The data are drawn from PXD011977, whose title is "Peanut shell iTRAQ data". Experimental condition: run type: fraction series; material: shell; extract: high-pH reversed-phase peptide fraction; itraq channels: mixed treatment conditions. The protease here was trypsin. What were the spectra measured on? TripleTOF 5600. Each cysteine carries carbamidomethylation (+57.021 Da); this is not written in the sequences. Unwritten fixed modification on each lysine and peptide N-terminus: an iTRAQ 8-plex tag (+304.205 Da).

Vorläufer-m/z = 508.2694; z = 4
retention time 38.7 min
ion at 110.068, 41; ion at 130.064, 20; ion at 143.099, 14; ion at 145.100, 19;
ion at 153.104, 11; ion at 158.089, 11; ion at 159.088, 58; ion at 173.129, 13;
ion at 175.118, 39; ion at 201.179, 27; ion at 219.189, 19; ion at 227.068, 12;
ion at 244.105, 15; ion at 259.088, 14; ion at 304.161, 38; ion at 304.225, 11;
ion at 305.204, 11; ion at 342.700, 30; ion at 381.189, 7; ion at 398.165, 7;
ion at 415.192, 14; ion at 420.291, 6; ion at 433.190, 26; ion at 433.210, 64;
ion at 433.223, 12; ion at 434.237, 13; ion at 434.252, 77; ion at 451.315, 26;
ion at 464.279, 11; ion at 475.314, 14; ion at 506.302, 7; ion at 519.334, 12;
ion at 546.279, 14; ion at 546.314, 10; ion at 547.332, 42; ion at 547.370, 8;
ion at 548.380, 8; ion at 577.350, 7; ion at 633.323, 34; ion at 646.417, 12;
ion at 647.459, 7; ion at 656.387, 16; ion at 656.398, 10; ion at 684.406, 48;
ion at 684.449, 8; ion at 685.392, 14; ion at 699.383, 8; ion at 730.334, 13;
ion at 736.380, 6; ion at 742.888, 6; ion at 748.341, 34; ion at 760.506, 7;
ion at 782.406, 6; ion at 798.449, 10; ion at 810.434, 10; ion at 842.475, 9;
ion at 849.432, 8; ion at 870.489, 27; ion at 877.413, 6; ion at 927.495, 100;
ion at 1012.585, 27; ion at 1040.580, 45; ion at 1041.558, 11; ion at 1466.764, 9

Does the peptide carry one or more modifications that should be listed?
Negative.

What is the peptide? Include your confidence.
EIHWGLLEDSLEER
How sure: 0.99

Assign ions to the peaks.
927.495 (b5), 434.252 (b1), 433.210 (y3), 684.406 (b3), 1040.580 (b6), 547.332 (b2), 175.118 (y1), 304.161 (y2), 748.341 (y6), 633.323 (y5), 342.700 (b3 2+), 1012.585 (a6), 870.489 (b4), 546.279 (y4), 415.192 (y3-H2O), 730.334 (y6-H2O), 656.398 (a3), 1466.764 (b10-H2O), 842.475 (a4), 699.383 (b9 2+), 742.888 (b10 2+)

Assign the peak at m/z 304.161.
The signal at m/z 304.161 is annotated y2: the last 2 residues (ER), charge 1+.

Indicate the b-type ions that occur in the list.
b1, b2, b3, b4, b5, b6, b9 and b10.

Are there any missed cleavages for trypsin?
No, none.